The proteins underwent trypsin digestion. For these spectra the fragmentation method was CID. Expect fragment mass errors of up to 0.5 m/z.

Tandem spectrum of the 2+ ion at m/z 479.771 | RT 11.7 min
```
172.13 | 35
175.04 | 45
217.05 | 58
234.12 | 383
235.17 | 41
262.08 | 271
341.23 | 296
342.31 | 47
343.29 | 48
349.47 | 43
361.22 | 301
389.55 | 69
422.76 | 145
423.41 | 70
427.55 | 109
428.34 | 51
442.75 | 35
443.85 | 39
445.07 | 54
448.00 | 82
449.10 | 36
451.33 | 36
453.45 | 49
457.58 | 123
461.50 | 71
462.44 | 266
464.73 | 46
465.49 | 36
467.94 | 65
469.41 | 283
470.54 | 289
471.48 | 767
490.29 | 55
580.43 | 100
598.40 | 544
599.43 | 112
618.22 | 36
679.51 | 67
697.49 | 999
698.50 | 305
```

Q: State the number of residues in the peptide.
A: 8 amino acid residues.

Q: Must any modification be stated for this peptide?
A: No, nothing to report.

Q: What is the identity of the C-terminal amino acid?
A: That is lysine (K).

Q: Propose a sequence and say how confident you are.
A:
* NFVEKPPK, probability 0.99

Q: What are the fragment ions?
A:
| m/z | ion |
|---|---|
| 234.12 | a2 |
| 262.08 | b2 |
| 341.23 | y3 |
| 343.29 | b3-H2O |
| 361.22 | b3 |
| 422.76 | y7^2 |
| 451.33 | y4-H2O |
| 469.41 | y4 |
| 490.29 | b4 |
| 580.43 | y5-H2O |
| 598.40 | y5 |
| 599.43 | y5 iso1 |
| 618.22 | b5 |
| 679.51 | y6-H2O |
| 697.49 | y6 |
| 698.50 | y6 iso1 |

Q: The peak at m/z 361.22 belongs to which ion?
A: m/z 361.22: b3, the first 3 residues (NFV), charge 1+.

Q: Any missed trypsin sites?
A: It has none.

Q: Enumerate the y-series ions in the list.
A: y3, y4, y5, y6 and y7.